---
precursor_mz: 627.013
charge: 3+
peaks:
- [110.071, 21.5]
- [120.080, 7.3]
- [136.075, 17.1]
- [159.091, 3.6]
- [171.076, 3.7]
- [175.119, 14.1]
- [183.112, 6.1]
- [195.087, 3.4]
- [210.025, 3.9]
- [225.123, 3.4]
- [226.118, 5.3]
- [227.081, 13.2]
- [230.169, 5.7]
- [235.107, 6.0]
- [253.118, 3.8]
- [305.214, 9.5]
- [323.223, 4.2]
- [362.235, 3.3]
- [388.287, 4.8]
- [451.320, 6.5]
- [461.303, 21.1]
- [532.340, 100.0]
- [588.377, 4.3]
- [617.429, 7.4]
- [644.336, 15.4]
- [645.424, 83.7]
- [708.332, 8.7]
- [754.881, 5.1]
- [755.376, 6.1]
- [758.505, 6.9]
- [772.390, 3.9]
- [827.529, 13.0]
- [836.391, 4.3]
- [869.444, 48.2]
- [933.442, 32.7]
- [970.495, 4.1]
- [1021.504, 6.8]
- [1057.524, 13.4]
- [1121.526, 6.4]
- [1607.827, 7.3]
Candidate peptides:
1) (+304.21)-GVAIISTPQGLM(+15.99)TDR, probability 99%
Calculated monoisotopic mass: 1878.0205 Da; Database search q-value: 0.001; Neutral mass: 1878.017 Da; Cleavage: one end was not made by the enzyme
Assigned peaks:
175.119: y(1)
226.118: int(PQ)
305.214: whole tag
362.235: b(1)
461.303: b(2)
532.340: b(3)
617.429: a(4)
644.336: y(6)-CH4SO
645.424: b(4)
708.332: y(6)
758.505: b(5)
772.390: y(7)-CH4SO
827.529: b(6)-H2O
836.391: y(7)
869.444: y(8)-CH4SO
933.442: y(8)
970.495: y(9)-CH4SO
1057.524: y(10)-CH4SO
1121.526: y(10)

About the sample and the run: The protein sample was treated with trypsin for digestion. Acquisition was done on Orbitrap Exploris 480. Charge deconvolution was applied to those fragments whose charge was readable.